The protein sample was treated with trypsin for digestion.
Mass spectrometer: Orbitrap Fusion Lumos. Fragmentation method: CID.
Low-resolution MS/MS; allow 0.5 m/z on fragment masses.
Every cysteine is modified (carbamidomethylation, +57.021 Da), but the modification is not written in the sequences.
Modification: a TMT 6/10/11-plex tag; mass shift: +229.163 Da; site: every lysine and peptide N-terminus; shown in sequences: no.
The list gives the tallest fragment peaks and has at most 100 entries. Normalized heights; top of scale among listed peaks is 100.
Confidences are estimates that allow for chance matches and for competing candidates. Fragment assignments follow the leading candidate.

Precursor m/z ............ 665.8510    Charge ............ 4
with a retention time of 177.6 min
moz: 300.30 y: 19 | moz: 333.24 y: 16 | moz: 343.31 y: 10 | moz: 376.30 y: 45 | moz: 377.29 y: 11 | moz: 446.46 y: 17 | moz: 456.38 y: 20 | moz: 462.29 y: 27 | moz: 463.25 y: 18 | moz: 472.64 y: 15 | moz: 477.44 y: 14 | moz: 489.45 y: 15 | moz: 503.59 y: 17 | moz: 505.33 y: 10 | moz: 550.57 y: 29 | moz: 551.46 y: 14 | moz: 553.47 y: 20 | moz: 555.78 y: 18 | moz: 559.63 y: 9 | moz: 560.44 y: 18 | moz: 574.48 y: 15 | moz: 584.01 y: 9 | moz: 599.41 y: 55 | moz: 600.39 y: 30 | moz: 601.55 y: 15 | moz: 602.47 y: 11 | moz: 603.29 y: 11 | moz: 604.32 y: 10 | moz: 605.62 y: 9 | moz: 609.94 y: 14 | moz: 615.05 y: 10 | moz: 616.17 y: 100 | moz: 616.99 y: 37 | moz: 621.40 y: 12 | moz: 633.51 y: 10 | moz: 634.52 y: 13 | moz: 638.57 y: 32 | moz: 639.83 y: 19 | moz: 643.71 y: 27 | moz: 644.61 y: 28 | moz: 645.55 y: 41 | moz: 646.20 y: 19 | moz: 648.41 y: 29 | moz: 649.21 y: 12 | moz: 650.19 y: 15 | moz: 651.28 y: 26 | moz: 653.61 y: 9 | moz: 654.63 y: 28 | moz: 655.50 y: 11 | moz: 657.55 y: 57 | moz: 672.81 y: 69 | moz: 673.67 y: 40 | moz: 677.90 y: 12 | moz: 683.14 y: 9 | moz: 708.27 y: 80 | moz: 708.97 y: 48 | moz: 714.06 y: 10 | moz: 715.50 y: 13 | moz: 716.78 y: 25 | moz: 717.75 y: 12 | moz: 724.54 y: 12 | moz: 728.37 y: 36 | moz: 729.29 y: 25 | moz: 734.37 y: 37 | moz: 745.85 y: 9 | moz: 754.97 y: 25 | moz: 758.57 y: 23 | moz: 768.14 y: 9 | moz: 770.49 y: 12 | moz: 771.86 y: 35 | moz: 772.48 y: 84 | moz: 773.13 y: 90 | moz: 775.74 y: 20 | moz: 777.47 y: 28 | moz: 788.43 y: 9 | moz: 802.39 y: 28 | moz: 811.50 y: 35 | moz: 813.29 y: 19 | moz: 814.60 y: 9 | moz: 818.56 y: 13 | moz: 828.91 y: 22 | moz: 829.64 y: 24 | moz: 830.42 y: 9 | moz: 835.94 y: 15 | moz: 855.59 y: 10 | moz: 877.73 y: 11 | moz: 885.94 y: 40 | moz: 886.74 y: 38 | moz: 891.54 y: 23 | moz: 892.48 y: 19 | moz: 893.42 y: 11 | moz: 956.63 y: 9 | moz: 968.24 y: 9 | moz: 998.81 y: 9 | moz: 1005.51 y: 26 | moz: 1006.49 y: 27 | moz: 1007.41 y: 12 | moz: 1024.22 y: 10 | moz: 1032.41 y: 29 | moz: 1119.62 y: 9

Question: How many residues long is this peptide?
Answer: It has 20 residues.

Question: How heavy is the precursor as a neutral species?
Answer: A neutral mass of 2659.375 Da follows from (m/z − 1.00728) × 4.

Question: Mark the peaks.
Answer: b8++ at 616.17 | b10++ at 708.27 | y5+ at 599.41 | b13++ at 885.94 | y6+ at 728.37 | b11++ at 771.86 | b7++ at 550.57 | y4+ at 462.29 | y8+ at 1005.51 | y7+ at 891.54 | y3+ at 333.24 | b1+ at 343.31

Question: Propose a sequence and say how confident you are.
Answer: LRPNLEFMLAQLNYEHETGR (99%)

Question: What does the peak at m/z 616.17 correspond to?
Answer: Peak m/z 616.17 -> b8++: the first 8 residues (LRPNLEFM), charge 2+.

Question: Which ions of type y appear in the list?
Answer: y3, y4, y5, y6, y7 and y8.

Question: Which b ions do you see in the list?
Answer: b1, b7, b8, b10, b11 and b13.

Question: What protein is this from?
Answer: Small subunit processome component 20 homolog (UTP20, O75691), residues 2281 to 2300.